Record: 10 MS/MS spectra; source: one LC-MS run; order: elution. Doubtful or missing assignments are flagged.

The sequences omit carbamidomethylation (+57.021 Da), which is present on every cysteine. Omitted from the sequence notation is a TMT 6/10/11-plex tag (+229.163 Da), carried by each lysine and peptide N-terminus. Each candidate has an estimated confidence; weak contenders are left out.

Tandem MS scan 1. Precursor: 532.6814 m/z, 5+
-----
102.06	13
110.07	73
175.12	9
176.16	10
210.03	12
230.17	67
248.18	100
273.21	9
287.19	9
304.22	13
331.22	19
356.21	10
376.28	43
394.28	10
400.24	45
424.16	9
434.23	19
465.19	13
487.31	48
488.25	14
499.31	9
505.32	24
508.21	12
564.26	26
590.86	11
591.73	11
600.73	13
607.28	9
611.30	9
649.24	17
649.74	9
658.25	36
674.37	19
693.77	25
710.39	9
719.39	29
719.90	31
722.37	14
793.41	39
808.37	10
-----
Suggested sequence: not identified

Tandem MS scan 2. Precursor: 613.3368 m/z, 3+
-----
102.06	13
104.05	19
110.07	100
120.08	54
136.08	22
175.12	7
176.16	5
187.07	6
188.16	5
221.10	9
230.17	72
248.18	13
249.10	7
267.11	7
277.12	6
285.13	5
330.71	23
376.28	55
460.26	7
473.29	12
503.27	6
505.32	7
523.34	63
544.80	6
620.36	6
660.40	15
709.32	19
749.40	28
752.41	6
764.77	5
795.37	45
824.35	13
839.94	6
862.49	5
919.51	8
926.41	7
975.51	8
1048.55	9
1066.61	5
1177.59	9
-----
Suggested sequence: LYNEVAEEKER 50%
Peak annotations:
-----
102.06	13 = imm(E)
104.05	19 = ?
110.07	100 = ?
120.08	54 = ?
136.08	22 = imm(Y)
175.12	7 = y1
176.16	5 = ?
187.07	6 = ?
188.16	5 = ?
221.10	9 = ?
230.17	72 = whole tag
248.18	13 = ?
249.10	7 = ?
267.11	7 = ?
277.12	6 = ?
285.13	5 = ?
330.71	23 = ?
376.28	55 = ?
460.26	7 = y5++
473.29	12 = ?
503.27	6 = ?
505.32	7 = ?
523.34	63 = ?
544.80	6 = ?
620.36	6 = b3
660.40	15 = ?
709.32	19 = ?
749.40	28 = b4
752.41	6 = ?
764.77	5 = ?
795.37	45 = ?
824.35	13 = ?
839.94	6 = ?
862.49	5 = ?
919.51	8 = b6
926.41	7 = ?
975.51	8 = ?
1048.55	9 = b7
1066.61	5 = ?
1177.59	9 = b8
-----

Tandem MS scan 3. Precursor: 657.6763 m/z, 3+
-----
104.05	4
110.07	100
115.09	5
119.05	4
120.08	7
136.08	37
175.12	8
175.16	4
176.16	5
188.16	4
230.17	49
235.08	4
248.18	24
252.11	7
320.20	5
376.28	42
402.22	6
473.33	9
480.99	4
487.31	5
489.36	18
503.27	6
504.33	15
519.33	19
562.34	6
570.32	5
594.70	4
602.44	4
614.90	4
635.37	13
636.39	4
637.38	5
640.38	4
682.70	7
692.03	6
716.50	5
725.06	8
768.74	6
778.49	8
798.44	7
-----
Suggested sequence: no reliable match

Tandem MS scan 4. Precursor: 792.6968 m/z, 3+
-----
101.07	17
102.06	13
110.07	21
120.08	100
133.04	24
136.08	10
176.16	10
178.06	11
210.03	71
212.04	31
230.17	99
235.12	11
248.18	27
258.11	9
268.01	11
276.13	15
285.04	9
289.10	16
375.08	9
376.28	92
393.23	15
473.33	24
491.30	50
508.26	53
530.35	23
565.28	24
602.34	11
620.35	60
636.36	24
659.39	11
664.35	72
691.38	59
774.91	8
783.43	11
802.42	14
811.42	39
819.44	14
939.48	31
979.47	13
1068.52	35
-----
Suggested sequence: no confident match

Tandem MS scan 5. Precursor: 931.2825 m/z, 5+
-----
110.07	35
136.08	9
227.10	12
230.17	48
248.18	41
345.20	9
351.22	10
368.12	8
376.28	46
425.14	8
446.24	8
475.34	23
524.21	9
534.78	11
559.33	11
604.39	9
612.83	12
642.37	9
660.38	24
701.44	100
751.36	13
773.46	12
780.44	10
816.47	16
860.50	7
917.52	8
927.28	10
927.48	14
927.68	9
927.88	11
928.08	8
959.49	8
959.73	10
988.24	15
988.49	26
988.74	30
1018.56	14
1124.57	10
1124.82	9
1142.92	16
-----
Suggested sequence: no peptide assigned

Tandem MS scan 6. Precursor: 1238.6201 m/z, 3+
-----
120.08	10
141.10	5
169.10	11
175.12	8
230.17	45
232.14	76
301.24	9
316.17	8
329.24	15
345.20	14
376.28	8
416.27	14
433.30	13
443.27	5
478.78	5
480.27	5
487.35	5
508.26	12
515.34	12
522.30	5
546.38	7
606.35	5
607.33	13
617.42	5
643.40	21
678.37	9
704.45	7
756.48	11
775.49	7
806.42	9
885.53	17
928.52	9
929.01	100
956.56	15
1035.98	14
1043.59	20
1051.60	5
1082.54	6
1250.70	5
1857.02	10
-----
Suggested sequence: unknown

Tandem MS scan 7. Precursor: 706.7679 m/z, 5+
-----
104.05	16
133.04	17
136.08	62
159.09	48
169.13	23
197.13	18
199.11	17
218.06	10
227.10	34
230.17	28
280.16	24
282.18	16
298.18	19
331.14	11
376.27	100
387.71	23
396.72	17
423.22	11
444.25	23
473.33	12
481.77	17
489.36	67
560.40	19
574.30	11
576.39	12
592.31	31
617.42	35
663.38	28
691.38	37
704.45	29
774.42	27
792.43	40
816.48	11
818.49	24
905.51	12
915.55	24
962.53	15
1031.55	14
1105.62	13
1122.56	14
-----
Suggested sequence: SSSTVTLGCLVSSYMPEPVTVTWNSGALK 90%
Mass error: -6.2 ppm
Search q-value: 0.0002
Peak annotations:
-----
104.05	16 = imm(M)
133.04	17 = imm(C(cam))
136.08	62 = imm(Y)
159.09	48 = imm(W)
169.13	23 = int. PV-CO
197.13	18 = int. PV
199.11	17 = int. PE-CO
218.06	10 = int. GC
227.10	34 = int. PE
230.17	28 = whole tag
280.16	24 = int. PVT-H2O
282.18	16 = ?
298.18	19 = int. PVT
331.14	11 = int. LGC
376.27	100 = y1
387.71	23 = ?
396.72	17 = ?
423.22	11 = int. PEPV
444.25	23 = ?
473.33	12 = ?
481.77	17 = ?
489.36	67 = y2
560.40	19 = y3
574.30	11 = b4-H2O
576.39	12 = ?
592.31	31 = b4
617.42	35 = y4
663.38	28 = a5
691.38	37 = b5
704.45	29 = y5
774.42	27 = b6-H2O
792.43	40 = b6
816.48	11 = ?
818.49	24 = y6
905.51	12 = b7
915.55	24 = ?
962.53	15 = b8
1031.55	14 = ?
1105.62	13 = y8
1122.56	14 = b9
-----

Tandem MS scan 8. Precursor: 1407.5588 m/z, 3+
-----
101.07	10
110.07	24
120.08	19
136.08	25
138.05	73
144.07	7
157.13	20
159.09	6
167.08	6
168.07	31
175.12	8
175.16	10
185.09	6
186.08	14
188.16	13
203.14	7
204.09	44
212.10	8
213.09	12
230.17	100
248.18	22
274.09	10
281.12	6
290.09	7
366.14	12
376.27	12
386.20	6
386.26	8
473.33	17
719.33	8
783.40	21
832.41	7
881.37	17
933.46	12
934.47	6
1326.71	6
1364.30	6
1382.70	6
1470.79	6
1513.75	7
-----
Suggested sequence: no confident match

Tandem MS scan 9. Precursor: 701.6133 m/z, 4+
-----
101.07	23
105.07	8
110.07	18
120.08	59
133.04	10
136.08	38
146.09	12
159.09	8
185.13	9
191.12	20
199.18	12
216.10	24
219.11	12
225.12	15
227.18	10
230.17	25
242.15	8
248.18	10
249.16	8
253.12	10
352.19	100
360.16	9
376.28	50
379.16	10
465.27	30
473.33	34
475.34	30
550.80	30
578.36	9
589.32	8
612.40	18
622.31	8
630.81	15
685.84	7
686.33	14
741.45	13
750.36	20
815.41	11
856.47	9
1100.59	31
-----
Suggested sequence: no confident match

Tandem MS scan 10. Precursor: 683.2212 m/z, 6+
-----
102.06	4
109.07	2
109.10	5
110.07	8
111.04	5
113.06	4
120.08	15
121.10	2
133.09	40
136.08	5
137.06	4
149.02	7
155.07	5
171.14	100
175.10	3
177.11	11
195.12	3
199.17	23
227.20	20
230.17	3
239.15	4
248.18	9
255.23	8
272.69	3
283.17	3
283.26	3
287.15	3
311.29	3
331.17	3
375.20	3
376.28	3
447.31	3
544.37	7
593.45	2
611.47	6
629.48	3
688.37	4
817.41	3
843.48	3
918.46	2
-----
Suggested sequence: no reliable match

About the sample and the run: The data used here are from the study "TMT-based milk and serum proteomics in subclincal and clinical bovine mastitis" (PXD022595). Sample organism: Bos taurus. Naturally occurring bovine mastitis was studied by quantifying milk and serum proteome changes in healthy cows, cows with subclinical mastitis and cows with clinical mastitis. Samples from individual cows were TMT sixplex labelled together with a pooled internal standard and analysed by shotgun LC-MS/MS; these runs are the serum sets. Conditions of this sample: material: serum. Cleaved with trypsin. The instrument was Q Exactive.